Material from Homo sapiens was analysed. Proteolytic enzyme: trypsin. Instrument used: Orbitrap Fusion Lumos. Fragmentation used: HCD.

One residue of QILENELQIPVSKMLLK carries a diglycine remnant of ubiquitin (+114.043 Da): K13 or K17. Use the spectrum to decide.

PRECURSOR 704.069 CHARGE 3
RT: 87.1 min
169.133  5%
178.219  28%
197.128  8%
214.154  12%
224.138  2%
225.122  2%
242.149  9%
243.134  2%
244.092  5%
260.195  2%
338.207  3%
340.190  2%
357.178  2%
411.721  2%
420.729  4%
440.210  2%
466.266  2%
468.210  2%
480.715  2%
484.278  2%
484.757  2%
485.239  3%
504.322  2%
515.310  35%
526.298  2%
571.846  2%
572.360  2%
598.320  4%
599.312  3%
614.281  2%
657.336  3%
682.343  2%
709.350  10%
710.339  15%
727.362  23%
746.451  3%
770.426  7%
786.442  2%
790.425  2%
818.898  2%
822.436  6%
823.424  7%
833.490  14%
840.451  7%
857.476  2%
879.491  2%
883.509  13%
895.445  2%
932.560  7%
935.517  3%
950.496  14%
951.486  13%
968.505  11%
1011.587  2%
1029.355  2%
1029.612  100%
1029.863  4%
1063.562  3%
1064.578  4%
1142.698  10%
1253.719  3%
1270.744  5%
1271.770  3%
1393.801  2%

The modification is assigned to K13: QILENELQIPVSK[GG]MLLK. Looking at y2 at 260.195 and y4 at 504.322, the match is with K13, not with K17.

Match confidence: 99%
Marked peaks:
internal PV-28	169.133
internal PV	197.128
a2	214.154
b2-18	224.138
b2-17	225.122
b2	242.149
internal LE	243.134
internal EN	244.092
y2	260.195
b3-17	338.207
internal LEN	357.178
b4-18	466.266
b4	484.278
internal NELQ	485.239
y4	504.322
y8^2+	515.310
internal PVSK[GG]	526.298
y9^2+	571.846
b5	598.320
internal PVSK[GG]M	657.336
b6-18	709.350
b6-17	710.339
b6	727.362
y5	746.451
internal PVSK[GG]ML	770.426
b7-18	822.436
b7-17	823.424
y6	833.490
b7	840.451
y7	932.560
b8-18	950.496
b8-17	951.486
b8	968.505
y8	1029.612
y9	1142.698
y10-17	1253.719
y10	1270.744